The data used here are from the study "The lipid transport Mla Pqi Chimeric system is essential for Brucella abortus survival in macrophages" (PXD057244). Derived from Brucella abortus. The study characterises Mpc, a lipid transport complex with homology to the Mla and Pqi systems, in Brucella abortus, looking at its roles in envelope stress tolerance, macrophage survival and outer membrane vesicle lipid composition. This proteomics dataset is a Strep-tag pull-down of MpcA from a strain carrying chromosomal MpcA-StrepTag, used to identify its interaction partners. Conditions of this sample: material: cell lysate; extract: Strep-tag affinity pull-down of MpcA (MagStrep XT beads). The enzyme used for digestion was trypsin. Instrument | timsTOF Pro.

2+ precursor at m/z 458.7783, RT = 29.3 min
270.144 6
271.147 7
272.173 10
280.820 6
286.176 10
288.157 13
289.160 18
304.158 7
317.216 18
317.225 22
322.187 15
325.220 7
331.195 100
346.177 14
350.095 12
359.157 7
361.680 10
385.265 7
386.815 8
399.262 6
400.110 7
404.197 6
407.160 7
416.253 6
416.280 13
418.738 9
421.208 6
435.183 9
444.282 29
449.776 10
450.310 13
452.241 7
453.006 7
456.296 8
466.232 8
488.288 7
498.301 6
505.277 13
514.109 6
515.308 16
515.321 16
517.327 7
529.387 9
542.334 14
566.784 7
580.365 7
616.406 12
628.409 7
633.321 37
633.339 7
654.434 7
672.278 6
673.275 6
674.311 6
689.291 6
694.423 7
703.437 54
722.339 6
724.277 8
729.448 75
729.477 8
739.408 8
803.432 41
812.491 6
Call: NVSSLVGLK, fairly confident
Calculated mass: 915.5389 Da; Bond coverage: 4 of 8; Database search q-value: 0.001; Source protein: UDP-3-O-acylglucosamine N-acyltransferase (lpxD, P0C111); Location: 58-66; Species: Brucella abortus; Observed mass: 915.542 Da
Peak labels:
270.144 6 none
271.147 7 none
272.173 10 none
280.820 6 none
286.176 10 none
288.157 13 none
289.160 18 none
304.158 7 none
317.216 18 y3
317.225 22 none
322.187 15 none
325.220 7 none
331.195 100 none
346.177 14 none
350.095 12 none
359.157 7 none
361.680 10 none
385.265 7 none
386.815 8 none
399.262 6 y4-17
400.110 7 none
404.197 6 none
407.160 7 none
416.253 6 none
416.280 13 y4
418.738 9 none
421.208 6 none
435.183 9 none
444.282 29 none
449.776 10 p-18(2+)
450.310 13 none
452.241 7 none
453.006 7 none
456.296 8 none
466.232 8 none
488.288 7 none
498.301 6 none
505.277 13 none
514.109 6 none
515.308 16 none
515.321 16 none
517.327 7 none
529.387 9 none
542.334 14 none
566.784 7 none
580.365 7 none
616.406 12 y6
628.409 7 none
633.321 37 none
633.339 7 none
654.434 7 none
672.278 6 none
673.275 6 none
674.311 6 none
689.291 6 none
694.423 7 none
703.437 54 y7
722.339 6 none
724.277 8 none
729.448 75 none
729.477 8 none
739.408 8 none
803.432 41 none
812.491 6 none
Apparently also in the isolation window: SVTLALPSK [z=2] - 288.157 b3 | 331.195 y3 | 444.282 y4 | 515.321 y5 | 729.448 y7